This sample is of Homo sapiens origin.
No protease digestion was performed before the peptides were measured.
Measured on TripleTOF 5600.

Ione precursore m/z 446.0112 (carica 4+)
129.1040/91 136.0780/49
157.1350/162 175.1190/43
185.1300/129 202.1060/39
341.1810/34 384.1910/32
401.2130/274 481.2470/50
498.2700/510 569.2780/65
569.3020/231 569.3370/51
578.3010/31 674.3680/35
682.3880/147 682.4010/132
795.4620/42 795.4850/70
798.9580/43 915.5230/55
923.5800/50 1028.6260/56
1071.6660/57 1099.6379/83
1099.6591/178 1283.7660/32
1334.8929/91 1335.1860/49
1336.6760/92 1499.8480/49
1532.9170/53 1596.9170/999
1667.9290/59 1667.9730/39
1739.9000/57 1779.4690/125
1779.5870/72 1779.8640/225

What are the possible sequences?
LAPSTM(ox)KIKIIAPPER, secure

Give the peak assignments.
{"157.1350": "a2", "175.1190": "y1", "185.1300": "b2", "384.1910": "y3-NH3", "401.2130": "y3", "481.2470": "y4-NH3", "498.2700": "y4", "569.3020": "y5", "682.3880": "y6", "682.4010": "b13-NH3 2+", "795.4620": "y7", "798.9580": "y14 2+", "923.5800": "y8", "1071.6660": "a10", "1099.6591": "b10", "1283.7660": "b12", "1499.8480": "y13", "1532.9170": "y14-CH4SO", "1596.9170": "y14", "1667.9730": "y15"}